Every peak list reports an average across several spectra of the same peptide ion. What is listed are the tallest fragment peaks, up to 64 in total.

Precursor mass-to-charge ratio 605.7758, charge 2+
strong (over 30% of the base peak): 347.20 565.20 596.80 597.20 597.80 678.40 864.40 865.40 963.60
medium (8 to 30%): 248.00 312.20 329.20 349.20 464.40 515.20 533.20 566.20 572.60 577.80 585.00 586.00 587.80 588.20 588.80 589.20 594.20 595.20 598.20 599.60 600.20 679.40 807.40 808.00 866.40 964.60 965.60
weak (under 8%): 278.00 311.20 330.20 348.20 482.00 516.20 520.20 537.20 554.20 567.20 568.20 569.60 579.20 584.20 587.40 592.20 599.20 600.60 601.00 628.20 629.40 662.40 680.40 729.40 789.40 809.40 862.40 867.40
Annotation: y3 = 349.20; y5 = 565.20; y6 = 678.40; y7 = 807.40; y8 = 864.40; y9 = 963.60; b2 = 248.00; b3 = 347.20; b5 = 533.20; b8 = 862.40; y7-H2O = 789.40; b3-H2O = 329.20; b5-H2O = 515.20; b7-H2O = 729.40; prec-H2O++ = 596.80; y5 iso1 = 566.20; y6 iso1 = 679.40; y8 iso1 = 865.40; y9 iso1 = 964.60
Best candidate: C[Carbamidomethyl]SVGEITDAMK
Match confidence: confident, 99%
Modifications: carbamidomethylation on C1 | Calculated mass: 1209.5370 Da | Intensity explained: 54% | Order taken from the database: C1-S2, T7-D8, A9-K11

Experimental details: The sample originates from Danio rerio. Fragmentation method: CID. Fragment tolerance: 0.5 m/z.